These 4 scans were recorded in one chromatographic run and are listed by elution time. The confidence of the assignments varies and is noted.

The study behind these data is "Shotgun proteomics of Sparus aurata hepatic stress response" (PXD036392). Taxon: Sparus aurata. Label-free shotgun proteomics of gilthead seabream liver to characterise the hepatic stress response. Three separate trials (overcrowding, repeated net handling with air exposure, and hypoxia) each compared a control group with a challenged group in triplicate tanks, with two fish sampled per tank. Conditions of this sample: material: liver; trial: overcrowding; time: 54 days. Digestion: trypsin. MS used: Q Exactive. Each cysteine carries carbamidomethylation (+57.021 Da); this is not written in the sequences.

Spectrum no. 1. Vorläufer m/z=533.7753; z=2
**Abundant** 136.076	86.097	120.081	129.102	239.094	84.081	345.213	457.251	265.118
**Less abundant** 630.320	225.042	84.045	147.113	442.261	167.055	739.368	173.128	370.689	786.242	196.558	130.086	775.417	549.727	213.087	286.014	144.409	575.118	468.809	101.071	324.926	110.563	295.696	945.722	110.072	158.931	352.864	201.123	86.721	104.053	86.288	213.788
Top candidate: unassigned
Measured neutral mass: 1065.536 Da

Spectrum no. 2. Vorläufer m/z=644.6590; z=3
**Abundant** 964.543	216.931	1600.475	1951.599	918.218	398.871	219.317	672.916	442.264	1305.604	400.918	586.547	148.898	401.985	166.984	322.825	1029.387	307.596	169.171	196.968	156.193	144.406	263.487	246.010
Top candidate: no confident match
Measured neutral mass: 1930.955 Da

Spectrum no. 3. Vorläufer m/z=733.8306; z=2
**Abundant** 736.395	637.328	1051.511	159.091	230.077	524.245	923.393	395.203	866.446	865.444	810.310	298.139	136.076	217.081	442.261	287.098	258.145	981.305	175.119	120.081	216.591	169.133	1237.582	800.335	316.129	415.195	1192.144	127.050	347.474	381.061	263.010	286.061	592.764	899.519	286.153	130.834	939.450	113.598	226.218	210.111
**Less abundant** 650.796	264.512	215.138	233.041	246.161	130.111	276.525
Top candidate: unassigned
Measured neutral mass: 1465.647 Da

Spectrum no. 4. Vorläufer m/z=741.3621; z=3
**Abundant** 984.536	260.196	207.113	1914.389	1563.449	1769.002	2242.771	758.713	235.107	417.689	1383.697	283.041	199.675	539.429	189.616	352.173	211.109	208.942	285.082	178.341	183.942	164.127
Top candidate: unknown
Measured neutral mass: 2221.064 Da